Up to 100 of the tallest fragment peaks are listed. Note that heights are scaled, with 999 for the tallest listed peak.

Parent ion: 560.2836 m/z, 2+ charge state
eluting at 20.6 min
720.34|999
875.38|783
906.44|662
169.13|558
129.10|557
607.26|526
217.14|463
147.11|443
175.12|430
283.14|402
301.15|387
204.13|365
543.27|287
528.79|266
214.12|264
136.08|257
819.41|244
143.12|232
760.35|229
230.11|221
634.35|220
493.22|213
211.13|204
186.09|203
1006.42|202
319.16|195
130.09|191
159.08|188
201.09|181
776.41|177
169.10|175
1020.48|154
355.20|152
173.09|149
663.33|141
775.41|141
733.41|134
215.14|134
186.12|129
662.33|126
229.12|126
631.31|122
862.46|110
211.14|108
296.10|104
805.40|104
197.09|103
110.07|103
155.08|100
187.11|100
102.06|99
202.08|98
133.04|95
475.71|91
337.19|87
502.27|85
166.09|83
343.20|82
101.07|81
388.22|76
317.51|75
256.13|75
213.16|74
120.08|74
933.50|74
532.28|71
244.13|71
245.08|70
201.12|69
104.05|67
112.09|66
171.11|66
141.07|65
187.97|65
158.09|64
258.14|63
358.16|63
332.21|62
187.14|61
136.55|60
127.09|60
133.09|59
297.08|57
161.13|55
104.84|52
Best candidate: VNSVLNGC(cam)TR
Confidence: 0.99
Other contenders: nothing close
Mods: carbamidomethylation on C8 | Calculated mass: 1118.5502 Da | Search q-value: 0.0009 | Observed mass: 1118.553 Da | Order not fixed by the main ion series: G7-T9
Matched peaks:
ion	m/z
immonium R-NH3	112.09
immonium C(cam)	133.04
y1-NH3	158.09
y1	175.12
a2	186.12
b2-NH3	197.09
b2	214.12
b3-H2O	283.14
b3	301.15
y4	493.22
y5	607.26
y6	720.34
y7	819.41
y8	906.44
y9	1020.48

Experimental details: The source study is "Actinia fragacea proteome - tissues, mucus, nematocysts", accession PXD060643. The sample was taken from Actinia fragacea. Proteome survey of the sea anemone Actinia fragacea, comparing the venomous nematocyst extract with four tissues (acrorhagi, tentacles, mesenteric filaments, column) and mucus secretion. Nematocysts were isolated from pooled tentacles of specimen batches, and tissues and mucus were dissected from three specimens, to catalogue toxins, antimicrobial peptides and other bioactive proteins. Sample details: material: nematocysts; extract: SDT buffer protein extract, trypsin digest. Digestion enzyme: trypsin. Instrument = Q Exactive HF.